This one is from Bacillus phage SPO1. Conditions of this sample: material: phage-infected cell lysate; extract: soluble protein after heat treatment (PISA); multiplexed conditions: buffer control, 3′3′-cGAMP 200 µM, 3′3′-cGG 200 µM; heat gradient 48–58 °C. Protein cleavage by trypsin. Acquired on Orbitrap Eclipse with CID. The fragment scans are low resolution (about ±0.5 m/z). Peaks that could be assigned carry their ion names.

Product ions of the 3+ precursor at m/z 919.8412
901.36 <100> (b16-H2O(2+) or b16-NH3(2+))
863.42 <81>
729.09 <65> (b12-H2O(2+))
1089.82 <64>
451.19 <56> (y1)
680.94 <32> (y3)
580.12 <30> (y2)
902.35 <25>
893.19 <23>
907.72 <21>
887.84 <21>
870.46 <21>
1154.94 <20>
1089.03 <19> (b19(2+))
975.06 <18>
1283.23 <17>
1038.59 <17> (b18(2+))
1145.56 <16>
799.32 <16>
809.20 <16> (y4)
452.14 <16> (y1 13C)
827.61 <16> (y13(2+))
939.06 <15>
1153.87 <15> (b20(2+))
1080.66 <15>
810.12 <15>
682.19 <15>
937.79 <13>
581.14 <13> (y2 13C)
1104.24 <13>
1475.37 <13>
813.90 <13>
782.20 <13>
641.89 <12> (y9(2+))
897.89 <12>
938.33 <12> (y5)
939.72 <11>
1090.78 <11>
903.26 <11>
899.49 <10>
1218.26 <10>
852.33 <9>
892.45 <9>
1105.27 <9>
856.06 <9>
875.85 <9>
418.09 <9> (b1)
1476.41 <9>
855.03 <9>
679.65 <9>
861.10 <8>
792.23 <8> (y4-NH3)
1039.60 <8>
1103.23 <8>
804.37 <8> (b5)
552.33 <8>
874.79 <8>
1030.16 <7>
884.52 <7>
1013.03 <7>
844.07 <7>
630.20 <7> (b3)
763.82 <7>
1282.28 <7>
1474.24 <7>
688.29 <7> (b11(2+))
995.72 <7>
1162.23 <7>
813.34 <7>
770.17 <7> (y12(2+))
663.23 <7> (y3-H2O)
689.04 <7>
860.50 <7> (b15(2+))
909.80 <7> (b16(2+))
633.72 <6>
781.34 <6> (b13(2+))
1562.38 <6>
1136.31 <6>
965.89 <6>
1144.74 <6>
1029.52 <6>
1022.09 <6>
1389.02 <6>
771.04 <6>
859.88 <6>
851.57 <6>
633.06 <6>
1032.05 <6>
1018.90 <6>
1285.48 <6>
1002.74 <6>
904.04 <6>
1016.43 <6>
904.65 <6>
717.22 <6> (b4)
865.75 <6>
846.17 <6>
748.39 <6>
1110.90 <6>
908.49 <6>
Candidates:
1) [+304.2071]-ILVSSEGINGTVSGTVEQTEK[+304.2071] at M+1 | 70%
2) [+304.2071]-ILVSSEGIN[+0.9840]GTVSGTVEQTEK[+304.2071] | 10%
3) none of these | 20%
A deamidated peptide is hard to tell from a heavier isotope of the unmodified one.